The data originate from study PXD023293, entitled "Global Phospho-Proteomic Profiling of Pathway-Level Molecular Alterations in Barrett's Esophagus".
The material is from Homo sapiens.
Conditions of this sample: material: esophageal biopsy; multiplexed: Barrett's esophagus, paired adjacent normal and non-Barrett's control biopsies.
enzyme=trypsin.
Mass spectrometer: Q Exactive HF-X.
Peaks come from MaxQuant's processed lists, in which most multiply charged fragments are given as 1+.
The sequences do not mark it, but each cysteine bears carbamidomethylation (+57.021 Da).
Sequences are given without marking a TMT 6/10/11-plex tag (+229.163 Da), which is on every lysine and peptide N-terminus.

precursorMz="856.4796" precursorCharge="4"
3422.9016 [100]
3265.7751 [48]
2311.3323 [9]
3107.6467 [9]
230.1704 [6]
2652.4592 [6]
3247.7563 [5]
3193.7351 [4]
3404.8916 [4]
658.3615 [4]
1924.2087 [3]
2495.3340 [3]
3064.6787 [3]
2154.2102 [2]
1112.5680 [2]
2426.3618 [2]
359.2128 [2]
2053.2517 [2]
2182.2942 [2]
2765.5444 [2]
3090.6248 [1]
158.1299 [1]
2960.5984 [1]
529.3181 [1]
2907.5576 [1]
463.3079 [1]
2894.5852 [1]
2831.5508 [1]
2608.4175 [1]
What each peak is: 463.3079 [y2 +SK]; 1924.2087 [y8]; 2053.2517 [y9 +E]; 2182.2942 [y10 +E]; 2311.3323 [y11 +E]; 2426.3618 [y12 +D]; 2652.4592 [y14 +PE]; 2765.5444 [y15 +L]; 2894.5852 [y16 +E]; 3064.6787 [y18 +GL]; 359.2128 [b1 +E]; 529.3181 [b3 +GL]; 658.3615 [b4 +E]; 1112.5680 [b8]; 2831.5508 [b16]; 2960.5984 [b17 +E]; 3422.9016 [precursor]; 230.1704 [whole tag]
Assignment: EGLELPEDEEEKKKMEESK (99%)
Precursor mass error: +0.5 ppm; Residues whose order the peaks leave open: G2-L3, P6-E7, K12-E16, S18-K19